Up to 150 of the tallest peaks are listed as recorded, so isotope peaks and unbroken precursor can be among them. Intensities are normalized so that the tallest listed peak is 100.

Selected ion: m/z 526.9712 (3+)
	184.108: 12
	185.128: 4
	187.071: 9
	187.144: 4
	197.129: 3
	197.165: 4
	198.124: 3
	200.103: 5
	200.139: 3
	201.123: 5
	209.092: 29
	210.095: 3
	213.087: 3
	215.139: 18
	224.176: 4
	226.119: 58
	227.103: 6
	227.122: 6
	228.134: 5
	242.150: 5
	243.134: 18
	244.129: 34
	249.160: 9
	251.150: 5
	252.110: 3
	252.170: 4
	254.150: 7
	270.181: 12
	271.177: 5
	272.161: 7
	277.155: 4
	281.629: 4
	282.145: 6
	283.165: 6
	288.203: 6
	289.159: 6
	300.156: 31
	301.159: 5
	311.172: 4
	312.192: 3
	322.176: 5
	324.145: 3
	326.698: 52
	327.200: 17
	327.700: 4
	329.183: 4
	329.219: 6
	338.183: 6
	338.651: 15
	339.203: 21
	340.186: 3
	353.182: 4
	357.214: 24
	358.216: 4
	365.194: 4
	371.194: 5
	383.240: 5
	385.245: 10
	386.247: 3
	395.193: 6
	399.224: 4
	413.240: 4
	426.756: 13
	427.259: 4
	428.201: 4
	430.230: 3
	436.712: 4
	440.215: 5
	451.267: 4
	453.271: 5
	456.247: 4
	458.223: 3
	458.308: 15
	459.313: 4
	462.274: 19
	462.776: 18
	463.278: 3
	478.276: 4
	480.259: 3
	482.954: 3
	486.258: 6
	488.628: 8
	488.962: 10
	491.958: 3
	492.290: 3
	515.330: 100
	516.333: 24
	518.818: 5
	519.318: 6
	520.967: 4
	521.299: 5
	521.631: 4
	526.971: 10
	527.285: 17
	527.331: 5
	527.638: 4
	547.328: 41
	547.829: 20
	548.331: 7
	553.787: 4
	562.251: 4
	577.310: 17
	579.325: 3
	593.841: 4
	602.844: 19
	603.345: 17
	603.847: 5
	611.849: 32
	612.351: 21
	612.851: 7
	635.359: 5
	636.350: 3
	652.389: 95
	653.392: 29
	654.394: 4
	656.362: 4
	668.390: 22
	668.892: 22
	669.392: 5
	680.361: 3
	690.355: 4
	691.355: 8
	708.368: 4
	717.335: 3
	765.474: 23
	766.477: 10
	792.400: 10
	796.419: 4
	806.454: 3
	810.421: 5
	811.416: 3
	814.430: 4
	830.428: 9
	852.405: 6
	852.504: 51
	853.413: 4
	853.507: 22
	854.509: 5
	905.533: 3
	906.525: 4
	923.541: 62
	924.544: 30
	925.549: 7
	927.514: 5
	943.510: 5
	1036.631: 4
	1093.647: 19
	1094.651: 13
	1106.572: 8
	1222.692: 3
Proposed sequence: DKLEGIASLHGGIIR
Probability correct: 99%
Elemental formula: C69H119N21O21; Theoretical neutral mass: 1577.8889 Da; Precursor error: +1.8 ppm; Intensity explained: 79%; Bond coverage: 12 of 14; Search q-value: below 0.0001; Source protein: Aspartokinase/homoserine dehydrogenase (CT2030, Q8KAX1); Position in protein: 63-77; Organism: Chlorobaculum tepidum
Peak identities: internal IA at 185.13, internal EG at 187.07, internal SL at 201.12, internal LE-CO at 215.14, b(2)-H2O at 226.12, b(2)-NH3 at 227.10, b(2)-H2O isotope at 227.12, internal GGI at 228.13, internal GIA at 242.15, internal LE at 243.13, b(2) at 244.13, internal LH at 251.15, internal HGG at 252.11, internal IAS-H2O at 254.15, y(2)-NH3 at 271.18, internal IAS at 272.16, internal LEG-H2O at 282.15, y(2) at 288.20, internal LEG at 300.16, internal LEG isotope at 301.16, y(6)++ at 326.70, y(6)++ isotope at 327.20, y(6)++ 2nd isotope at 327.70, internal GIAS at 329.18, a(3) at 329.22, internal SLH at 338.18, b(3)-H2O at 339.20, b(3)-NH3 at 340.19, b(3) at 357.21, b(3) isotope at 358.22, internal LHGG at 365.19, internal EGIA at 371.19, y(7)++ at 383.24, internal IASL at 385.25, internal IASL isotope at 386.25, internal LEGI at 413.24, y(8)++ at 426.76, y(8)++ isotope at 427.26, y(9)-H2O++ at 453.27, y(4) at 458.31, y(4) isotope at 459.31, y(9)++ at 462.27, y(9)++ isotope at 462.78, y(9)++ 2nd isotope at 463.28, b(4) at 486.26, y(14)+++ at 488.63, y(14)+++ isotope at 488.96, y(5) at 515.33, y(5) isotope at 516.33, y(10)++ at 518.82, y(10)++ isotope at 519.32, precursor-H2O+++ at 520.97, precursor-NH3+++ at 521.30, precursor-NH3+++ isotope at 521.63, precursor+++ at 526.97, y(11)++ at 547.33, y(11)++ isotope at 547.83, y(11)++ 2nd isotope at 548.33, y(12)-H2O++ at 602.84, y(12)-H2O++ isotope at 603.35, y(12)-H2O++ 2nd isotope at 603.85, y(12)++ at 611.85, y(12)++ isotope at 612.35, y(12)++ 2nd isotope at 612.85, y(6)-NH3 at 635.36, y(6) at 652.39, y(6) isotope at 653.39, y(6) 2nd isotope at 654.39, b(6) at 656.36, y(13)++ at 668.39, y(13)++ isotope at 668.89, y(13)++ 2nd isotope at 669.39, y(7) at 765.47, y(7) isotope at 766.48, b(8)-H2O at 796.42, b(8) at 814.43, y(8) at 852.50, y(8) isotope at 853.51, y(8) 2nd isotope at 854.51, y(9)-H2O at 905.53, y(9) at 923.54, y(9) isotope at 924.54, y(9) 2nd isotope at 925.55, b(9) at 927.51, y(10) at 1036.63, y(11) at 1093.65, y(11) isotope at 1094.65, y(12) at 1222.69

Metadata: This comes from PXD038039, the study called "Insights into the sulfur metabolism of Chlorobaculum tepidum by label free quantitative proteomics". Sample species: Chlorobaculum tepidum TLS. The sample: material: whole cell lysate; time: 20 hours post incubation. The proteins underwent trypsin digestion. The experiment used HCD for fragmentation.